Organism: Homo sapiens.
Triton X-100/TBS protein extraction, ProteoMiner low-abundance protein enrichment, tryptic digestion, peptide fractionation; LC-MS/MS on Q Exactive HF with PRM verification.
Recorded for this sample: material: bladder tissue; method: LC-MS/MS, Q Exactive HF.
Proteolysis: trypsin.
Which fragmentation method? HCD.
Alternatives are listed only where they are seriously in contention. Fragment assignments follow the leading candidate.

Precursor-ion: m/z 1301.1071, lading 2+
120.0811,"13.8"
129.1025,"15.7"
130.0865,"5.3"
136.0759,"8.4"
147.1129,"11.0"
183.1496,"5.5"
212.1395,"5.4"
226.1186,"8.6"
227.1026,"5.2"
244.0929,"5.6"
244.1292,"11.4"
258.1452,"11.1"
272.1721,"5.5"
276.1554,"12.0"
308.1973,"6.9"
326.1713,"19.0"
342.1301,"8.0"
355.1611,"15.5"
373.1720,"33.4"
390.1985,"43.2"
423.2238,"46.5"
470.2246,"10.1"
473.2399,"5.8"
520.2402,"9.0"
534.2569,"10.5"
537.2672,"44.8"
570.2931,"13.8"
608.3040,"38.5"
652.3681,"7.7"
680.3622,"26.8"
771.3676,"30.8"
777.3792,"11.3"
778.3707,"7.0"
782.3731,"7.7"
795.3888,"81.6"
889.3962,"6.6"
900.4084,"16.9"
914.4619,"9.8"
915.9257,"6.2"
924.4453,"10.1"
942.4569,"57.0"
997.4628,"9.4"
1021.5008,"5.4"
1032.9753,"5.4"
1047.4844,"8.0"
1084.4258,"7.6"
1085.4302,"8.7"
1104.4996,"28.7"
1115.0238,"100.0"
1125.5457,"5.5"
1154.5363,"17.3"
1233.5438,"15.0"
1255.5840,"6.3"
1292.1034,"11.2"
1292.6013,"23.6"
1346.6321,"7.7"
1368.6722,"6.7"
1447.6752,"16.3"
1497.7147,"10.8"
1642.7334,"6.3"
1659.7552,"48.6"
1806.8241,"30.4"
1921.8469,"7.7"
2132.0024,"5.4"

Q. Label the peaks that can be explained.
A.
y1 +K	147.1129
y2 +E	276.1554
y3 +N	390.1985
y4 +F	537.2672
y5 +A	608.3040
y6 +Y	771.3676
y7 +E	900.4084
y8 +F	1047.4844
y9 +G	1104.4996
y10 +E	1233.5438
y11 +L	1346.6321
y12 +T	1447.6752
y14 +PD	1659.7552
y15 +F	1806.8241
y16 +D	1921.8469
y18 +PL	2132.0024
y19++ +P	1115.0238
b2 +KD	244.1292
b3 +E	373.1720
b4 +P	470.2246
b6 +PL	680.3622
b7 +D	795.3888
b8 +F	942.4569
b10 +PD	1154.5363
b11 +T	1255.5840
b12 +L	1368.6722
b13 +E	1497.7147
b16++ +GFE	915.9257
b17++ +Y	997.4628
b18++ +A	1032.9753
y1-H2O	129.1025
y1-NH3	130.0865
y2-H2O	258.1452
y4-NH3	520.2402
y14-NH3	1642.7334
b2-H2O	226.1186
b2-NH3	227.1026
b3-H2O	355.1611
b7-H2O	777.3792
b8-H2O	924.4453
b9-H2O	1021.5008
a6	652.3681
a8	914.4619
p-H2O++	1292.1034
p-NH3++	1292.6013
NE internal	244.0929
PPL internal	308.1973
PLD internal	326.1713
DEP internal	342.1301
PPLD internal	423.2238
PLDF internal	473.2399
PPLDF internal	570.2931
immonium F	120.0811
immonium Y	136.0759

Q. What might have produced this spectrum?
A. KDEPPLDFPDTLEGFEYAFNEK
Reliability: very strong

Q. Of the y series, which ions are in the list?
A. y1, y2, y3, y4, y5, y6, y7, y8, y9, y10, y11, y12, y14, y15, y16, y18 and y19.

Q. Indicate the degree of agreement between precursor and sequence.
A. The mass error is +1.5 ppm, as the calculated m/z is 1301.1052.

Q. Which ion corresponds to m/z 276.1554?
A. m/z 276.1554 corresponds to y2, i.e. the last 2 residues (EK), charge 1+.